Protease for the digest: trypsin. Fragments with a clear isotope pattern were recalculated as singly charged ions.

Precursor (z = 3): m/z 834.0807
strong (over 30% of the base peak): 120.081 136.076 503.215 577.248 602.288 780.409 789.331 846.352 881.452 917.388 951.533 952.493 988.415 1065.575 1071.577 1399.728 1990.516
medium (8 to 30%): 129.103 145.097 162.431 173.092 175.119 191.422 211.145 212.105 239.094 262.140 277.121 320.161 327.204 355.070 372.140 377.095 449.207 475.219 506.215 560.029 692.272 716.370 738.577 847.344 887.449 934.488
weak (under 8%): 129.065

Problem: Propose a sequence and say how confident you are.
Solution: TAFEPTKWPILDIAAGPN[Deamidated]AEDDK, probability 0.99

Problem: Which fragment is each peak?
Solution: 120.081: imm. F, 129.103: y1-H2O, 145.097: a2, 173.092: b2, 262.140: y2, 320.161: b3, 327.204: int(PTK), 449.207: b4, 475.219: int(FEPT), 506.215: y4, 577.248: y5, 692.272: y6, 789.331: y7, 846.352: y8, 917.388: y9, 988.415: y10, 1399.728: b12

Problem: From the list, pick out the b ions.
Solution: b2, b3, b4 and b12.

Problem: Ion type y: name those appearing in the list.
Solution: y2, y4, y5, y6, y7, y8, y9 and y10.

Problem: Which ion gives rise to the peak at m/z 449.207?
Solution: The signal at m/z 449.207 is annotated b4: the first 4 residues (TAFE), charge 1+.

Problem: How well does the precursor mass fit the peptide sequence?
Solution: Calculated m/z: 834.0796; error: +1.3 ppm.